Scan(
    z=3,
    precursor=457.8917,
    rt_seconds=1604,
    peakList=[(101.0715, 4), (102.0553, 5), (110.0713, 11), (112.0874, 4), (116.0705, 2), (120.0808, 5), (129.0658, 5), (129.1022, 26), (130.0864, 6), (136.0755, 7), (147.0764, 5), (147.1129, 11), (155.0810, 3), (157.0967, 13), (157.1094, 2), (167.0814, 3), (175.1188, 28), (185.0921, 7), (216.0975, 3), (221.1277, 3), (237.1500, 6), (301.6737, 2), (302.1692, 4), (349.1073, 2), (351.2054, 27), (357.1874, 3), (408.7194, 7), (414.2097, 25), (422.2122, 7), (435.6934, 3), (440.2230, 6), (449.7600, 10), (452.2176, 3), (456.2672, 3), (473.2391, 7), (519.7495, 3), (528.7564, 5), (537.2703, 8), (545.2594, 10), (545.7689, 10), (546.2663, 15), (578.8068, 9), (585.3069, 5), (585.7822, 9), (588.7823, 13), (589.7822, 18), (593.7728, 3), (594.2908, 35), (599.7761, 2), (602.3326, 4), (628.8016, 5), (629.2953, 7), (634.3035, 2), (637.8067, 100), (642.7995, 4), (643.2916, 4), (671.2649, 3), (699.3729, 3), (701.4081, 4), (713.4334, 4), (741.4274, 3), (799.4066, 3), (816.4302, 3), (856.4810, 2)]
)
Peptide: PSNQEDVEAARR
Conf.: very strong, 99%
Mods: none
Calculated monoisotopic mass: 1370.6539 Da
Error: -0.4 ppm
Backbone bonds with an ion: 9 of 11
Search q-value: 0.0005
Cleavage: one end was not made by the enzyme
Order not fixed by the main ion series: A9-R11
Interpreted peaks: {"y(1)": 175.1188, "y(4)^2": 237.1500, "y(5)": 602.3326, "y(5)^2": 301.6737, "y(6)": 701.4081, "y(6)^2": 351.2054, "y(7)": 816.4302, "y(7)^2": 408.7194, "y(8)^2": 473.2391, "y(9)^2": 537.2703, "y(10)^2": 594.2908, "y(11)^2": 637.8067, "b(2)": 185.0921, "b(6)": 671.2649, "y(1)-H2O": 157.1094, "y(4)-NH3": 456.2672, "y(5)-NH3": 585.3069, "y(7)-NH3": 799.4066, "y(9)-NH3^2": 528.7564, "y(10)-NH3^2": 585.7822, "y(11)-H2O^2": 628.8016, "y(11)-NH3^2": 629.2953, "b(2)-H2O": 167.0814, "a(2)": 157.0967, "parent-NH3^3": 452.2176, "imm(Q)": 101.0715, "imm(E)": 102.0553, "imm(R-NH3)": 112.0874}

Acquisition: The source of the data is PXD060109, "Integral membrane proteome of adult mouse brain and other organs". The biological source of the sample is Mus musculus. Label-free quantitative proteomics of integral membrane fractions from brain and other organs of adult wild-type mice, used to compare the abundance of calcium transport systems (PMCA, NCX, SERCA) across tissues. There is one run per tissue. Experimental condition: genotype: wild type; material: intestine; extract: integral membrane fraction (carbonate-extracted); time: adult. Proteolysis was carried out with trypsin.